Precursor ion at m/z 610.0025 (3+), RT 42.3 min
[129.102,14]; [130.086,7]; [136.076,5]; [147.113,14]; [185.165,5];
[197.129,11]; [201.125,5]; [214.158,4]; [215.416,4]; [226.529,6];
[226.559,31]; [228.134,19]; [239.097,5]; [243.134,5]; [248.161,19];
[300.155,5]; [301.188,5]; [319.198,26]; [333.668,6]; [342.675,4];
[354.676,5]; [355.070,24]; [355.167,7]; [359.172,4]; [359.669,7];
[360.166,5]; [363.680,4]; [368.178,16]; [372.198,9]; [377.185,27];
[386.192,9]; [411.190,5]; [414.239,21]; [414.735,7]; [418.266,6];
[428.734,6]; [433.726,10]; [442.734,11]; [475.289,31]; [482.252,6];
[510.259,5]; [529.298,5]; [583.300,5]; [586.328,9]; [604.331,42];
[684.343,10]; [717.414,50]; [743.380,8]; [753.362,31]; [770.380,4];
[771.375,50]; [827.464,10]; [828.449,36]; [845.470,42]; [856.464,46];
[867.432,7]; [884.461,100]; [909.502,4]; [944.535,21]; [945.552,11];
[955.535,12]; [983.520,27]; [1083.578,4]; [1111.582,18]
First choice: NTRPNTSLVQIEGVATK
Match probability: 0.99
Formula: C77H134N24O27
Error: +0.4 ppm
Matched intensity: 78%
Bond coverage: 13 of 16
Labelled peaks: 129.102 y1-18, 130.086 y1-17, 147.113 y1, 201.125 y4-17^2+, 228.134 internal VQ, 243.134 internal IE, 248.161 y2, 300.155 internal IEG, 301.188 y3-18, 319.198 y3, 333.668 b6-18^2+, 342.675 b6^2+, 372.198 b3, 377.185 b7-18^2+, 386.192 b7^2+, 414.239 y8-18^2+, 418.266 y4, 433.726 b8-18^2+, 442.734 b8^2+, 475.289 y5, 583.300 b5, 604.331 y6, 684.343 b6, 717.414 y7, 743.380 a7, 753.362 b7-18, 771.375 b7, 827.464 y8-18, 828.449 y8-17, 845.470 y8, 856.464 a8, 867.432 b8-17, 884.461 b8, 944.535 y9, 955.535 a9, 983.520 b9, 1111.582 b10

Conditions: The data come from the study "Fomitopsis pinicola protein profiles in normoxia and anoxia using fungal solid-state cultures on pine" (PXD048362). Sampled organism(s): Fomitopsis pinicola. Digestion protease: trypsin. The instrument was Orbitrap Exploris 480.